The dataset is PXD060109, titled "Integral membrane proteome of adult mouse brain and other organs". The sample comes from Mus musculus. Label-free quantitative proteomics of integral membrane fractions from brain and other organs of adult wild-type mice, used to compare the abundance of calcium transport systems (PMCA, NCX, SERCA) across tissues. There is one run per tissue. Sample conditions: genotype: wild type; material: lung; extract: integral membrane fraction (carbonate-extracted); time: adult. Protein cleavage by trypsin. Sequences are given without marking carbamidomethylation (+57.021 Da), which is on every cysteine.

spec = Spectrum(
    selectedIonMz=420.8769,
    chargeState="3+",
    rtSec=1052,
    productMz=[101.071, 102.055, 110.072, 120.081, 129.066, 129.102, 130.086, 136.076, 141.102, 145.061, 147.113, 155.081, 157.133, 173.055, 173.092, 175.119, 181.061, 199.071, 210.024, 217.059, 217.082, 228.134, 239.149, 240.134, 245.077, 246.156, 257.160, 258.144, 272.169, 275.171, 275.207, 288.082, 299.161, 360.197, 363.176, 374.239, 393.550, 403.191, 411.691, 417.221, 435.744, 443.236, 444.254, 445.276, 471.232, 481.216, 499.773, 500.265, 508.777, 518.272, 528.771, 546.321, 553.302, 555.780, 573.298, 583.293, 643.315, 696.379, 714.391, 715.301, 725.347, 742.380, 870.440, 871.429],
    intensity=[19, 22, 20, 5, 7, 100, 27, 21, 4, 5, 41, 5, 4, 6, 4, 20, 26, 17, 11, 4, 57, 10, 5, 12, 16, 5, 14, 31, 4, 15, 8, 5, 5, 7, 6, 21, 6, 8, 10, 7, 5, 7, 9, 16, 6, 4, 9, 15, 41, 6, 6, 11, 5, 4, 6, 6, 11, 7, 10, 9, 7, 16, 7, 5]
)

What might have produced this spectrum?
#1 DEERGQTAVQK	99%

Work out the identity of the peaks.
y1-H2O: 129.102
a2: 217.082
y1: 147.113
y9(2+): 508.777
y2-NH3: 258.144
y1-NH3: 130.086
immonium E: 102.055
y3: 374.239
immonium Q: 101.071
y4: 445.276
b2: 245.077
y2: 275.171
y9-NH3(2+): 500.265
y2-H2O: 257.160
y5: 546.321
y9-H2O(2+): 499.773
y8(2+): 444.254
b6: 715.301
int. RGQT: 443.236
y10(2+): 573.298
int. ERGQ: 471.232
y8-NH3(2+): 435.744

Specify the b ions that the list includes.
b2 and b6.

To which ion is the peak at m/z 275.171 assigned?
The peak at m/z 275.171 is the ion y2, which here means the last 2 residues (QK), charge 1+.

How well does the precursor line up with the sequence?
The m/z calculates to 420.8775, so the error is -1.4 ppm.

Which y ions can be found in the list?
y1, y2, y3, y4, y5, y8, y9 and y10.